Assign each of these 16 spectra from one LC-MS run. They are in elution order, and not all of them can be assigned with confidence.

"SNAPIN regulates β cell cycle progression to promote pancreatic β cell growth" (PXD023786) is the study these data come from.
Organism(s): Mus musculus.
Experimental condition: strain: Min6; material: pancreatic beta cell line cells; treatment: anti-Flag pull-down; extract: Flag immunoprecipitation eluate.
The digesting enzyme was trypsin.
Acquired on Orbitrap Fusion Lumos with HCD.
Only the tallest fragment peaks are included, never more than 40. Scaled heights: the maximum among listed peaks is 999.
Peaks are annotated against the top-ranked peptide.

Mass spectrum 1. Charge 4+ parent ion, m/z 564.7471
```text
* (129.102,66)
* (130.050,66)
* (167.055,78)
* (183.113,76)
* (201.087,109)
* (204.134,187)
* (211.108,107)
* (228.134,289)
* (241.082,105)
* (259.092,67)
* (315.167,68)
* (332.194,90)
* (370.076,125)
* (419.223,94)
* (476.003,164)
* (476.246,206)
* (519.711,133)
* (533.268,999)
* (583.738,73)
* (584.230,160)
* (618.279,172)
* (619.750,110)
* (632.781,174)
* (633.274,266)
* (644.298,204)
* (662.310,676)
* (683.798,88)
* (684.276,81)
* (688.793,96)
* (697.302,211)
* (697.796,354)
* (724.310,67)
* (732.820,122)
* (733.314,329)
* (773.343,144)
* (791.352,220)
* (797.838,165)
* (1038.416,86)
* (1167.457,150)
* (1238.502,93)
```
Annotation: y(1)-H2O at 129.102, EA internal at 201.087, y(2) at 204.134, b(2)-NH3 at 211.108, b(2) at 228.134, EE-H2O internal at 241.082, EE internal at 259.092, y(3)-NH3 at 315.167, y(3) at 332.194, y(4) at 419.223, y(5) at 476.246, y(6) at 533.268, b(12)^2 at 633.274, y(7)-H2O at 644.298, y(7) at 662.310, b(13)-H2O^2 at 688.793, b(13)^2 at 697.796, b(14)-H2O^2 at 724.310, b(14)^2 at 733.314, y(8)-H2O at 773.343, y(8) at 791.352, b(15)^2 at 797.838
Best candidate: LNPHKDN(+0.98)DGASDEAEEGGSQGK [leaning, 70%]
Measured neutral mass: 2254.959 Da

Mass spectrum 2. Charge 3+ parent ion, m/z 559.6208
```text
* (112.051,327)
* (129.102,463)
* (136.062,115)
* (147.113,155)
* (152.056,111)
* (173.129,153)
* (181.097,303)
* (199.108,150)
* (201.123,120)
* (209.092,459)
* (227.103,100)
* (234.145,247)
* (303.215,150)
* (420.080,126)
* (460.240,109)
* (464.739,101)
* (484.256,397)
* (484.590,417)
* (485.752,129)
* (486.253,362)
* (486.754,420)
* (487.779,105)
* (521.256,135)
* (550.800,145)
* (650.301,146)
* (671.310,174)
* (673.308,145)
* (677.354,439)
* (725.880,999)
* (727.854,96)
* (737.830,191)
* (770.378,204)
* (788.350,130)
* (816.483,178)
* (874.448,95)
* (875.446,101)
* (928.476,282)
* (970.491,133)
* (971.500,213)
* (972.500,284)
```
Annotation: y(1)-H2O at 129.102, y(1) at 147.113, a(2) at 199.108, b(2)-H2O at 209.092, b(2) at 227.103, y(2) at 234.145, y(4) at 460.240, y(8)^2 at 464.739, y(13)^3 at 484.256, y(13)^3 isotope at 484.590, y(12)^2 at 677.354, y(13)^2 at 725.880, y(8) at 928.476
Best candidate: EPPPVTQPENKPESK [fairly confident, 90%]
Modified residues: none
Measured neutral mass: 1675.841 Da

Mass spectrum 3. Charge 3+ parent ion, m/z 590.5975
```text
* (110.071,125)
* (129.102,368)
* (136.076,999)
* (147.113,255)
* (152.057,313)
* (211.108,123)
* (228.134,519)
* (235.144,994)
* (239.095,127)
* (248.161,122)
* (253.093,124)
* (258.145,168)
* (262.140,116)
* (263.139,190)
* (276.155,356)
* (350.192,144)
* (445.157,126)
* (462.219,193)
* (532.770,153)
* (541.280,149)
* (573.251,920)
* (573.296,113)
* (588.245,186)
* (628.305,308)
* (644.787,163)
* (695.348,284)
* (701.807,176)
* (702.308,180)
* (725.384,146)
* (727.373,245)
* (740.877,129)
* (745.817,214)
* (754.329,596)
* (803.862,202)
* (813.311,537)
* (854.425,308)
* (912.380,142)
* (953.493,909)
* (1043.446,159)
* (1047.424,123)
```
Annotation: immonium H at 110.071, immonium Y at 136.076, a(2) at 235.144, b(2) at 263.139, y(11)-NH3^2 at 644.787, y(6) at 695.348, y(13)-NH3^2 at 745.817, y(13)^2 at 754.329, y(14)^2 at 803.862
Best candidate: YVDSSHDRDPHQLNS [tentative, 60%]
Measured neutral mass: 1768.771 Da

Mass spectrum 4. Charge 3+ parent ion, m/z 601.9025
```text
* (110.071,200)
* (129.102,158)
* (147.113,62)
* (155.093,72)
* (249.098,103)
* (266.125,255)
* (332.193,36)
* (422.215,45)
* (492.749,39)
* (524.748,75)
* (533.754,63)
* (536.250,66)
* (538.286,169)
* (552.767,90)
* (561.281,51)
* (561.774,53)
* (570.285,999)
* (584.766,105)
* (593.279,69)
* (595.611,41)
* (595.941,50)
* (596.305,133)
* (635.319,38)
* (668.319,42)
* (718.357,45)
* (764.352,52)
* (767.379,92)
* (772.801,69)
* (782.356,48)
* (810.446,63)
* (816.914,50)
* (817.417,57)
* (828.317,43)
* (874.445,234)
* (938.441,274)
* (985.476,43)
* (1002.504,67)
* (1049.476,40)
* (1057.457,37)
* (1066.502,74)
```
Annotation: y(1)-H2O at 129.102, y(1) at 147.113, y(14)^2 at 772.801, y(15)-NH3^2 at 828.317
Best candidate: MQNDSAENETAEGEEK + a sodium ion in place of a proton (+21.982 Da) (site open) [tentative, 40%]
Measured neutral mass: 1802.686 Da

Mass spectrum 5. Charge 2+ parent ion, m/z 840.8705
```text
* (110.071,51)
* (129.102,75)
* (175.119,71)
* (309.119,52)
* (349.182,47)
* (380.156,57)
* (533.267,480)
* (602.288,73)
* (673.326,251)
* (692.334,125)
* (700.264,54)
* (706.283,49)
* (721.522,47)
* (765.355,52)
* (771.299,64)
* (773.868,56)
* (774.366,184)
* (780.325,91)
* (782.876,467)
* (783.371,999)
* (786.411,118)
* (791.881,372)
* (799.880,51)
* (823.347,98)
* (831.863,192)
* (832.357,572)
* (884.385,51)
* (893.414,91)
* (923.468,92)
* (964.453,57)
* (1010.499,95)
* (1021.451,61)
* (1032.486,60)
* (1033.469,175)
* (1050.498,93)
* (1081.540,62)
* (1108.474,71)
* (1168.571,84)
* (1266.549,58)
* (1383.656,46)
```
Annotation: immonium H at 110.071, y(1) at 175.119, y(3) at 349.182, y(5) at 533.267, y(6)-H3PO4 at 602.288, y(7)-H3PO4 at 673.326, y(15)-H3PO4^2 at 692.334, y(6) at 700.264, y(7) at 771.299, b(9)-NH3 at 780.325, y(8)-H3PO4 at 786.411, precursor-H3PO4^2 at 791.881, precursor-H2O^2 at 831.863, precursor-NH3^2 at 832.357, y(8) at 884.385, b(10)-NH3 at 893.414, y(9)-H3PO4 at 923.468, b(11)-NH3 at 964.453, y(10)-H3PO4 at 1010.499, y(9) at 1021.451, b(12)-H3PO4 at 1050.498, y(11)-H3PO4 at 1081.540, y(10) at 1108.474, y(12)-H3PO4 at 1168.571, y(12) at 1266.549, y(15)-H3PO4 at 1383.656
Best candidate: QAGSASASHLAS(+79.97)PSSSR [confident, 98%]
Modified residues: phosphorylation on S12
Measured neutral mass: 1679.726 Da

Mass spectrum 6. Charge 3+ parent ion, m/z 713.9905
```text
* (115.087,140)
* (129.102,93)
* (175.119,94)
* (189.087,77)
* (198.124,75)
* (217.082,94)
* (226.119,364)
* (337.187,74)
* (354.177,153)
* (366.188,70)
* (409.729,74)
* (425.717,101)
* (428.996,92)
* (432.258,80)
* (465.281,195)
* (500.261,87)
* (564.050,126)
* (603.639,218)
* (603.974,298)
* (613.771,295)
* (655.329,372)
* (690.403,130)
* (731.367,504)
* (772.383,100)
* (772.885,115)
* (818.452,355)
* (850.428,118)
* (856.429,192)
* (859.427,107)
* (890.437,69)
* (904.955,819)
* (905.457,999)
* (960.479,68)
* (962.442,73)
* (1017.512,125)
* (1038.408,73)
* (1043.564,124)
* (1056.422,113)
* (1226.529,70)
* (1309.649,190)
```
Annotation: y(1) at 175.119, a(2) at 189.087, b(2) at 217.082, y(7)^2 at 366.188, y(4) at 432.258, y(7) at 731.367, y(8) at 859.427, y(18)^2 at 962.442, b(10)-H2O at 1038.408, b(10) at 1056.422
Best candidate: SEPSDHSTQSPQQPSN(+0.98)GSLR [fairly confident, 85%]
Modified residues: deamidation on N16
Measured neutral mass: 2138.950 Da

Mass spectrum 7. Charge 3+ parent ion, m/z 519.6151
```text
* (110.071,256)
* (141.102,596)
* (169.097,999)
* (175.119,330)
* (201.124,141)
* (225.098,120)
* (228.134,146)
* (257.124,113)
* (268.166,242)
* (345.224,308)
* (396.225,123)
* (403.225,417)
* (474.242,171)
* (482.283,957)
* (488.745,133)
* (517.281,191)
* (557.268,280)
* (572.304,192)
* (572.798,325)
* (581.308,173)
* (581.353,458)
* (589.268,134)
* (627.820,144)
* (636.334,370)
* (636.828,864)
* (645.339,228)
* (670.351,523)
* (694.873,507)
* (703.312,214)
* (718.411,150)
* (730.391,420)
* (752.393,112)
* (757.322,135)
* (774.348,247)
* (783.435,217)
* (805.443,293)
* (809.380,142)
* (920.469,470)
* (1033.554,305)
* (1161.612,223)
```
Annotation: immonium H at 110.071, a(2) at 141.102, b(2) at 169.097, y(1) at 175.119, SH internal at 225.098, VQ internal at 228.134, QQ internal at 257.124, b(3) at 268.166, y(3) at 345.224, b(4) at 396.225, y(7)^2 at 403.225, y(4) at 482.283, b(9)^2 at 488.745, y(9)^2 at 517.281, y(10)-H2O^2 at 572.304, y(10)-NH3^2 at 572.798, y(10)^2 at 581.308, y(5) at 581.353, y(11)-H2O^2 at 636.334, y(11)-NH3^2 at 636.828, y(11)^2 at 645.339, y(12)^2 at 694.873, y(6) at 718.411, y(13)^2 at 730.391, b(7) at 752.393, y(7) at 805.443, y(8) at 920.469, y(9) at 1033.554, y(10) at 1161.612
Best candidate: PAVQQLDSHVHAVR [confident, 99%]
Modified residues: none
Measured neutral mass: 1555.823 Da

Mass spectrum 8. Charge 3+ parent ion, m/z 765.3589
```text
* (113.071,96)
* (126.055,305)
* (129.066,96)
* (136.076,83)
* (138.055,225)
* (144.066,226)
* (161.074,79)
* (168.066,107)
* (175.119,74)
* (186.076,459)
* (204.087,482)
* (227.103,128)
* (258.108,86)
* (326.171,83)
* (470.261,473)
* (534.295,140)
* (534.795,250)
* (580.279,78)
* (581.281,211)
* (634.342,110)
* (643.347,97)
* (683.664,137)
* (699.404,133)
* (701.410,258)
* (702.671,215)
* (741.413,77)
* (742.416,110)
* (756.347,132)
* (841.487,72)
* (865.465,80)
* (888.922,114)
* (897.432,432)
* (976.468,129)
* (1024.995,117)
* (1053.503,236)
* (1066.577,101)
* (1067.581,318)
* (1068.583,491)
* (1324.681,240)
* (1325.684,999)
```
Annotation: immonium Y at 136.076, a(2) at 161.074, y(19)^3 at 683.664, y(20)^3 at 702.671, y(16)-NH3^2 at 888.922, y(16)^2 at 897.432, y(18)^2 at 976.468, y(19)^2 at 1024.995, y(20)^2 at 1053.503
Best candidate: GMGPGTPAGYGRGRE(+14.02)EYEGPNK [doubtful, 5%] or GMGPGTPAGYGRGREE(+14.02)YEGPNK [doubtful, 5%] or GMGPGTPAGYGRGREEYE(+14.02)GPNK [doubtful, 5%] or GMGPGTPAGYGRGR(+14.02)EEYEGPNK [doubtful, 5%]
The doubt is over which residue is modified.
Measured neutral mass: 2293.055 Da

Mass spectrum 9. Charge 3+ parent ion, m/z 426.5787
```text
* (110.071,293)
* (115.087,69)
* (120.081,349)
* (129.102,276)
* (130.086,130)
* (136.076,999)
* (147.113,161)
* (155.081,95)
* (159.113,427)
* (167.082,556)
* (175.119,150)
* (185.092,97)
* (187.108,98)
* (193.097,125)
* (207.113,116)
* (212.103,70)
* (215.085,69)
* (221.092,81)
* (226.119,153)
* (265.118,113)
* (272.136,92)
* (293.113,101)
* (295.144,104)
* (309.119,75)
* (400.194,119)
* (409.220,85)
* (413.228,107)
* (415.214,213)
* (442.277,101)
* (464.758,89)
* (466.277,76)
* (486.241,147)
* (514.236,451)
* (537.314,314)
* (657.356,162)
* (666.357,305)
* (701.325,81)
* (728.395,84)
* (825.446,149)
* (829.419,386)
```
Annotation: y(1) at 175.119, b(2) at 226.119, y(7)^2 at 413.228, y(6) at 728.395, y(7) at 825.446
Best candidate: PQVKPPEDIVR [leaning, 75%]
Measured neutral mass: 1276.714 Da

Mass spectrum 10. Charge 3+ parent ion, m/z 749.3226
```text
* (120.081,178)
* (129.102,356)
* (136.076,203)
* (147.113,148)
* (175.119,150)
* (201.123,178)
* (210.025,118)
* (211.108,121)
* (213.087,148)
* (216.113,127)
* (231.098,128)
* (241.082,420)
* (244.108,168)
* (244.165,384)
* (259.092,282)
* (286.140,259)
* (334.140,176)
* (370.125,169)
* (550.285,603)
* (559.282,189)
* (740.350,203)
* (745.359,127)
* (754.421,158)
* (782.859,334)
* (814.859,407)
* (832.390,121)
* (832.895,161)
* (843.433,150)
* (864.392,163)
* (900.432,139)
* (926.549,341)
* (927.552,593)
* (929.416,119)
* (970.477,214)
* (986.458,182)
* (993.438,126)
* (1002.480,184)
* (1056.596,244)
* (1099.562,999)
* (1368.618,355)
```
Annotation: immonium F at 120.081, y(1)-H2O at 129.102, y(1) at 147.113, y(2)-NH3 at 201.123, a(2) at 231.098, b(2)-H2O at 241.082, b(2) at 259.092, EVG internal at 286.140, b(3)-H2O at 370.125, y(14)-CH4SO^2 at 782.859, y(14)^2 at 814.859, y(15)-CH4SO^2 at 832.390, y(15)-CH4SO^2 isotope at 832.895, y(15)^2 at 864.392, y(17)^2 at 993.438
Best candidate: EEEEVGFDWSDRNTNM(+15.99)AAK as its M+2 isotope [tentative, 50%] or EEEEVGFDW(+15.99)SDRNTNMAAK as its M+2 isotope [doubtful, 5%]
The doubt is over which residue is modified.
Measured neutral mass: 2244.946 Da (M+2 peak)

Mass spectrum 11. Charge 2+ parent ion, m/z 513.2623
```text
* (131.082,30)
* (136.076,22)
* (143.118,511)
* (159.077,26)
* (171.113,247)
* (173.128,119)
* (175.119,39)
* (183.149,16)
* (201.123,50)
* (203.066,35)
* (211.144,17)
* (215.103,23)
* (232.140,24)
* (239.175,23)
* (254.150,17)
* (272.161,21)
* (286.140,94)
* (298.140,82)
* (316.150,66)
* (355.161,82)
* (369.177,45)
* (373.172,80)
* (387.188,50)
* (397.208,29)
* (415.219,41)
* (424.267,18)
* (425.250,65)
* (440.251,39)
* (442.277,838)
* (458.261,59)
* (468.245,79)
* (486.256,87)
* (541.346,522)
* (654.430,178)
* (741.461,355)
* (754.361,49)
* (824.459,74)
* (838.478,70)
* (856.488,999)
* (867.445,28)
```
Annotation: no ion series assigned
Best candidate: unassigned
Measured neutral mass: 1024.510 Da

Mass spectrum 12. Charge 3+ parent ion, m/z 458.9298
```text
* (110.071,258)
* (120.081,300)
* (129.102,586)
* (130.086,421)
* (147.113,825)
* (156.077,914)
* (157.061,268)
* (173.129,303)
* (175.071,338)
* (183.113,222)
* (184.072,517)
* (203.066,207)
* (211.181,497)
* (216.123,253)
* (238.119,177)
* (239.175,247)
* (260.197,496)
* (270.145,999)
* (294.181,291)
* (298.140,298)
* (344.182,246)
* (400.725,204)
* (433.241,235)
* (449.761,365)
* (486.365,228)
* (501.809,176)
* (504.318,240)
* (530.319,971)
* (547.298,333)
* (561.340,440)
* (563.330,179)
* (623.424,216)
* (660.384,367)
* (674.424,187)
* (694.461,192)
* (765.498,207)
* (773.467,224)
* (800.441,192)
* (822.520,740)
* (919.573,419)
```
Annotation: immonium H at 110.071, y(1)-H2O at 129.102, y(1)-NH3 at 130.086, y(1) at 147.113, a(2) at 175.071, b(2) at 203.066, GT(-18.01)P internal at 238.119, y(2) at 260.197, b(3)-H2O at 298.140, y(4) at 486.365, y(10)^2 at 501.809, y(11)^2 at 530.319, PGAAHL internal at 547.298, y(5) at 623.424, y(6) at 694.461, y(7) at 765.498, y(8) at 822.520, y(9) at 919.573
Best candidate: DSLGT(-18.01)PGAAHLIIK [fairly confident, 90%]
Modified residues: dehydration on T5
Measured neutral mass: 1373.768 Da

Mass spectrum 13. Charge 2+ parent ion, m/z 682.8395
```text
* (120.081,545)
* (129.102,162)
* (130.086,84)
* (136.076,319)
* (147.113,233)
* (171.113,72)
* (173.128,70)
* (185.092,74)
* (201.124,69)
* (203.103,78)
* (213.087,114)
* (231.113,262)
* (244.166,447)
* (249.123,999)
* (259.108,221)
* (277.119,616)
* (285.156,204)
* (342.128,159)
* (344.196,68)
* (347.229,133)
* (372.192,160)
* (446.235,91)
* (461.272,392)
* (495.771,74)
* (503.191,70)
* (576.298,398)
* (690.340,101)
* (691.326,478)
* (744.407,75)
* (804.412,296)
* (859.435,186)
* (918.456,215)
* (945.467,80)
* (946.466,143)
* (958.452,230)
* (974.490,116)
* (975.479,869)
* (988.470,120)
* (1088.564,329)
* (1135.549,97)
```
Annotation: immonium F at 120.081, y(1)-H2O at 129.102, y(1)-NH3 at 130.086, y(1) at 147.113, LG internal at 171.113, SL-CO internal at 173.128, SL internal at 201.124, a(2) at 249.123, b(2)-H2O at 259.108, b(2) at 277.119, LGN internal at 285.156, y(3) at 347.229, b(3)-H2O at 372.192, y(4) at 461.272, y(5) at 576.298, y(6) at 691.326, y(7) at 804.412, y(8) at 918.456, y(9)-NH3 at 958.452, y(9) at 975.479, y(10) at 1088.564
Best candidate: EFLGNLDN(+0.98)NSLK [fairly confident, 85%] or EFLGNLDNN(+0.98)SLK [doubtful, 10%]
The doubt is over which residue is modified.
Modified residues: deamidation on N8
Measured neutral mass: 1363.664 Da

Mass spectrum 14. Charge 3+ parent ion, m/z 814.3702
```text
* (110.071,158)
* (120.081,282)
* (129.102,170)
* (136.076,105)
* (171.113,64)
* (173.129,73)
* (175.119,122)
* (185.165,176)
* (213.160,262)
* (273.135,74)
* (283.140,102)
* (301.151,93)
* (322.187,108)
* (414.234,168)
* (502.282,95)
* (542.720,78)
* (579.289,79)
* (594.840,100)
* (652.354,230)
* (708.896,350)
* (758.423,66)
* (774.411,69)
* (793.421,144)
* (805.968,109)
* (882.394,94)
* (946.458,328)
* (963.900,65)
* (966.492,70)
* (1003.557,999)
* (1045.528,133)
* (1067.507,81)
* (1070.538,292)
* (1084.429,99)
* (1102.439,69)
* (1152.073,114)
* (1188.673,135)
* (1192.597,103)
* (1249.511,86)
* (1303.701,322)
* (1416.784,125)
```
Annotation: immonium H at 110.071, immonium F at 120.081, y(1)-H2O at 129.102, immonium Y at 136.076, b(10)-H2O^2 at 542.720, y(7) at 774.411, y(9) at 946.458, y(10) at 1045.528, b(10)-H2O at 1084.429, b(10) at 1102.439, y(11) at 1192.597, b(11) at 1249.511
Best candidate: N(+0.98)GYHGDLNETFFVGDVDEGARK [tentative, 50%] or NGYHGDLN(+0.98)ETFFVGDVDEGARK [doubtful, 5%]
The doubt is over which residue is modified.
Measured neutral mass: 2440.089 Da

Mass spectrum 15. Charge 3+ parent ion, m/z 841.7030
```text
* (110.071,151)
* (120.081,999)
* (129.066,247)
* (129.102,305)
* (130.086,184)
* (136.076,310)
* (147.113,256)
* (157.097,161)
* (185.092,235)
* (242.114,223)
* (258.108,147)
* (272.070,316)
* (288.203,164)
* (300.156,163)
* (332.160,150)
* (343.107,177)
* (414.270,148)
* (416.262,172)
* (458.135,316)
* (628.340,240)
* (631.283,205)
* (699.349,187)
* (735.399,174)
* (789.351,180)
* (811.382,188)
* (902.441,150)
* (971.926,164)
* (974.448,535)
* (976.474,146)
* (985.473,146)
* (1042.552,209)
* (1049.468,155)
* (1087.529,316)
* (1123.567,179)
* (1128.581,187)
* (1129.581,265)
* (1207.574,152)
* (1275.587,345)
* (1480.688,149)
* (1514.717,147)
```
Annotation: immonium H at 110.071, y(1)-H2O at 129.102, y(1)-NH3 at 130.086, y(1) at 147.113, ADA internal at 258.108, b(2)-H2O at 272.070, GEL internal at 300.156, b(3)-H2O at 343.107, b(4)-H2O at 458.135, y(4) at 631.283, y(6) at 789.351, y(7) at 902.441, y(8)-CH4SO at 985.473, y(8) at 1049.468, y(13)-CH4SO at 1514.717
Best candidate: EC(+57.02)ADAGELVDSEVVM(+15.99)LSAHW(+31.99)EK [doubtful, 35%]
Measured neutral mass: 2522.087 Da

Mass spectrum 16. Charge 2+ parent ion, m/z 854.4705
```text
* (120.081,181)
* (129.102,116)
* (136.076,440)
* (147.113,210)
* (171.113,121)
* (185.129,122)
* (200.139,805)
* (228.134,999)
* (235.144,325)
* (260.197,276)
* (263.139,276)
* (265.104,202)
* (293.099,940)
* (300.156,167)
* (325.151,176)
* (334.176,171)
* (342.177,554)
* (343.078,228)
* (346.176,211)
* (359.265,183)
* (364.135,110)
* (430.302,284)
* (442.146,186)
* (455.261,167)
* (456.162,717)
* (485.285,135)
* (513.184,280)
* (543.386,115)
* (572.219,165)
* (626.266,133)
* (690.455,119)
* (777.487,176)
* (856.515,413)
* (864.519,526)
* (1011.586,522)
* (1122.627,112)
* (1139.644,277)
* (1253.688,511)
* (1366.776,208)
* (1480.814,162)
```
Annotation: immonium F at 120.081, y(1)-H2O at 129.102, y(1) at 147.113, AV internal at 171.113, IA internal at 185.129, a(2) at 200.139, b(2) at 228.134, y(2) at 260.197, b(3)-NH3 at 325.151, b(3) at 342.177, y(3) at 359.265, y(4) at 430.302, b(4) at 455.261, y(5) at 543.386, y(6) at 690.455, y(7) at 777.487, y(8) at 864.519, y(9) at 1011.586, y(10)-NH3 at 1122.627, y(10) at 1139.644, y(11) at 1253.688, y(12) at 1366.776, y(13) at 1480.814
Best candidate: NLNLNQFSSFIAVIK [confident, 99%]
Modified residues: none
Measured neutral mass: 1706.926 Da
Peptide ends: one end was not made by the enzyme